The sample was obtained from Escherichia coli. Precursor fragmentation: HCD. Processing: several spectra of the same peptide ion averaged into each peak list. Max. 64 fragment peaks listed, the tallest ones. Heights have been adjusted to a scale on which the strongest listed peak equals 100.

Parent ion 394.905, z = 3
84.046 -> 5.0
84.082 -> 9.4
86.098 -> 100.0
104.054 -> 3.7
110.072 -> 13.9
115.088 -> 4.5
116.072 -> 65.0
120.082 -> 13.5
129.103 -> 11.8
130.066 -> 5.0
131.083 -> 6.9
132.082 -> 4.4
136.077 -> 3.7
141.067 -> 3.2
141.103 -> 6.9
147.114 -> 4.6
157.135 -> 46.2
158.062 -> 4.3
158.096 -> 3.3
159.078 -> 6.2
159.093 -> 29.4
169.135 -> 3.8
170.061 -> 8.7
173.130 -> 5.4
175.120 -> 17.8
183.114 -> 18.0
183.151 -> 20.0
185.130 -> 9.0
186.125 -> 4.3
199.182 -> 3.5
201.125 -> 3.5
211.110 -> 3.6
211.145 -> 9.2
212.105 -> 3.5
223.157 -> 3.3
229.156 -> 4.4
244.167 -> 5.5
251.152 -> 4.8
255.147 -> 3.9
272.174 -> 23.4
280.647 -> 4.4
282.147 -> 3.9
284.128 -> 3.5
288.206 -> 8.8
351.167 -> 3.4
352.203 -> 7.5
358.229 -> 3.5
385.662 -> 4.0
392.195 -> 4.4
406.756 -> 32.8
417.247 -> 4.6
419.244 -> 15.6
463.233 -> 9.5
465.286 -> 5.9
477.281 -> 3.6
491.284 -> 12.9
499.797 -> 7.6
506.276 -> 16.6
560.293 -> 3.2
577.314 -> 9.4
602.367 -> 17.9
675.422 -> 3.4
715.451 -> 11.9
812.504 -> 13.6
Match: ALWPLGKELR (very high, 99%)
Calculated monoisotopic mass: 1181.6921 Da | Matched intensity: 51% | Protein match: Phosphoenolpyruvate carboxylase (ppc, P00864) | Position in protein: 790-799 | Taxon: Escherichia coli | Order not shown by the fragments: A1-L2, G6-K7
Peak assignments:
m/z 175.12: y1
m/z 288.21: y2
m/z 417.25: y3
m/z 602.37: y5
m/z 715.45: y6
m/z 358.23: y6^2
m/z 812.50: y7
m/z 406.76: y7^2
m/z 499.80: y8^2
m/z 185.13: b2
m/z 158.10: y1-17
m/z 491.28: y8-17^2
m/z 157.14: a2
m/z 183.15: int PL-28
m/z 186.13: int GK
m/z 211.15: int PL
m/z 84.05: imm. E-18
m/z 84.08: imm. K-17
m/z 86.10: imm. L/I
m/z 159.09: imm. W